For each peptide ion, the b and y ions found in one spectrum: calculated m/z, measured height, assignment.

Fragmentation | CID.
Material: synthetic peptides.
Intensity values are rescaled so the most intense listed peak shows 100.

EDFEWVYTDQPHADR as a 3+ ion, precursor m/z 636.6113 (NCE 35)
245.077	2.0 "b_2+"
298.151	2.0 "y_5++"
361.183	1.0 "y_3+"
362.180	3.0 "y_6++"
392.145	2.0 "b_3+"
419.694	6.0 "y_7++"
470.218	25.0 "y_8++"
498.242	1.0 "y_4+"
521.188	5.0 "b_4+"
551.749	100.0 "y_9++"
595.295	5.0 "y_5+"
601.283	70.0 "y_10++"
694.323	36.0 "y_11++"
707.267	5.0 "b_5+"
723.353	2.0 "y_6+"
758.844	9.0 "y_12++"
806.336	5.0 "b_6+"
809.844	2.0 "b_13++"
832.379	16.0 "y_13++"
838.380	2.0 "y_7+"
867.358	2.0 "b_14++"
889.892	2.0 "y_14++"
939.428	1.0 "y_8+"
969.399	2.0 "b_7+"

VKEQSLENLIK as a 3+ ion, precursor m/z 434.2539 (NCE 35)
147.113	9.0 "y_1+"
228.171	5.0 "b_2+"
243.140	2.0 "b_4++"
244.166	2.0 "y_4++"
260.197	9.0 "y_2+"
286.656	6.0 "b_5++"
308.687	3.0 "y_5++"
343.198	14.0 "b_6++"
357.213	4.0 "b_3+"
365.229	14.0 "y_6++"
373.281	4.0 "y_3+"
407.719	8.0 "b_7++"
408.745	8.0 "y_7++"
464.740	2.0 "b_8++"
472.774	2.0 "y_8++"
485.272	5.0 "b_4+"
487.324	29.0 "y_4+"
521.282	9.0 "b_9++"
537.295	8.0 "y_9++"
572.304	13.0 "b_5+"
577.824	7.0 "b_10++"
601.343	53.0 "y_10++"
616.366	100.0 "y_5+"
685.388	5.0 "b_6+"
729.451	12.0 "y_6+"
814.430	1.0 "b_7+"
816.483	4.0 "y_7+"
928.473	1.0 "b_8+"
1041.557	2.0 "b_9+"

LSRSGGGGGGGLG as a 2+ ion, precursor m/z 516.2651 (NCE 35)
189.123	4.4 "y_2+"
201.123	1.5 "b_2+"
246.145	1.5 "y_3+"
303.166	2.9 "y_4+"
357.224	8.8 "b_3+"
360.188	2.9 "y_5+"
365.186	1.5 "b_9++"
393.696	2.9 "b_10++"
416.207	2.9 "y_11++"
417.209	4.4 "y_6+"
422.207	30.9 "b_11++"
444.257	5.9 "b_4+"
459.723	7.4 "y_12++"
474.231	4.4 "y_7+"
478.749	100.0 "b_12++"
501.278	8.8 "b_5+"
531.252	2.9 "y_8+"
558.299	7.4 "b_6+"
588.274	2.9 "y_9+"
615.321	5.9 "b_7+"
672.342	7.4 "b_8+"
675.306	10.3 "y_10+"
729.364	8.8 "b_9+"
786.385	14.7 "b_10+"
831.407	5.9 "y_11+"
843.407	51.5 "b_11+"
918.439	2.9 "y_12+"

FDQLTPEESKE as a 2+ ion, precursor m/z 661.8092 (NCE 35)
263.103	3.0 "b_2+"
276.155	5.0 "y_2+"
311.140	2.0 "y_5++"
359.666	2.0 "y_6++"
363.187	10.0 "y_3+"
391.161	14.0 "b_3+"
410.190	2.0 "y_7++"
466.732	3.0 "y_8++"
492.230	7.0 "y_4+"
504.245	21.0 "b_4+"
530.761	16.0 "y_9++"
588.283	66.0 "b_10++"
605.293	46.0 "b_5+"
621.273	61.0 "y_5+"
702.346	1.0 "b_6+"
718.325	100.0 "y_6+"
819.373	50.0 "y_7+"
831.388	3.0 "b_7+"
932.457	16.0 "y_8+"
960.431	7.0 "b_8+"
1047.463	11.0 "b_9+"
1060.516	5.0 "y_9+"
1175.543	6.0 "y_10+"

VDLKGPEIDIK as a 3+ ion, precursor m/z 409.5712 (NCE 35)
147.113	3.0 "y_1+"
215.103	20.0 "b_2+"
260.197	54.0 "y_2+"
328.187	2.0 "b_3+"
370.203	3.0 "b_7++"
375.224	1.0 "y_3+"
386.216	2.0 "y_7++"
450.263	6.0 "y_8++"
456.282	2.0 "b_4+"
484.258	53.0 "b_9++"
488.308	3.0 "y_4+"
506.806	95.0 "y_9++"
513.303	1.0 "b_5+"
564.319	100.0 "y_10++"
739.398	5.0 "b_7+"
771.425	4.0 "y_7+"

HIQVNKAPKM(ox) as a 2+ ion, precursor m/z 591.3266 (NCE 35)
166.053	3.0 "y_1+"
251.150	40.0 "b_2+"
294.148	7.0 "y_2+"
295.670	2.0 "y_5++"
352.692	1.0 "y_6++"
360.711	18.0 "b_6++"
379.209	5.0 "b_3+"
391.201	43.0 "y_3+"
396.230	2.0 "b_7++"
444.756	2.0 "b_8++"
462.238	14.0 "y_4+"
466.255	4.0 "y_8++"
478.277	10.0 "b_4+"
508.804	100.0 "b_9++"
522.797	33.0 "y_9++"
704.376	13.0 "y_6+"
720.415	15.0 "b_6+"
791.452	10.0 "b_7+"
803.444	21.0 "y_7+"
888.505	5.0 "b_8+"
931.503	53.0 "y_8+"
1016.600	24.0 "b_9+"
1044.587	6.0 "y_9+"

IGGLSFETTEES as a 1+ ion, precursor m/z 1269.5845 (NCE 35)
575.319	3.0 "b_6+"
695.273	9.0 "y_6+"
704.361	12.0 "b_7+"
805.409	9.0 "b_8+"
842.341	8.0 "y_7+"
906.457	8.0 "b_9+"
929.373	5.0 "y_8+"
1035.499	45.0 "b_10+"
1042.458	1.0 "y_9+"
1099.479	9.0 "y_10+"
1156.500	6.0 "y_11+"
1164.542	100.0 "b_11+"

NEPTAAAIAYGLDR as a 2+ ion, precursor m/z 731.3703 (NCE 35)
244.093	3.0 "b_2+"
290.146	2.0 "y_2+"
341.146	5.0 "b_3+"
403.230	4.0 "y_3+"
404.222	2.0 "y_7++"
460.251	15.0 "y_4+"
513.230	4.0 "b_5+"
561.301	4.0 "y_11++"
584.267	7.0 "b_6+"
609.828	100.0 "y_12++"
623.315	19.0 "y_5+"
655.305	8.0 "b_7+"
674.349	4.0 "y_13++"
694.352	25.0 "y_6+"
768.389	9.0 "b_8+"
807.436	18.0 "y_7+"
839.426	9.0 "b_9+"
878.473	17.0 "y_8+"
949.510	13.0 "y_9+"
1002.489	8.0 "b_10+"
1020.547	5.0 "y_10+"
1059.510	3.0 "b_11+"
1121.595	3.0 "y_11+"
1172.595	2.0 "b_12+"
1218.648	29.0 "y_12+"
1287.622	2.0 "b_13+"

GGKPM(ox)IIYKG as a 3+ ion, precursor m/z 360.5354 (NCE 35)
115.050	3.5 "b_2+"
204.134	5.8 "y_2+"
240.644	30.2 "y_4++"
243.145	7.0 "b_3+"
244.120	39.5 "b_5++"
297.186	8.1 "y_5++"
300.662	44.2 "b_6++"
340.198	3.5 "b_4+"
367.198	81.4 "y_3+"
370.704	2.3 "y_6++"
419.231	25.6 "y_7++"
480.282	100.0 "y_4+"
483.278	46.5 "y_8++"
487.233	55.8 "b_5+"
502.784	2.3 "b_9++"
511.789	32.6 "y_9++"
593.366	27.9 "y_5+"
600.317	60.4 "b_6+"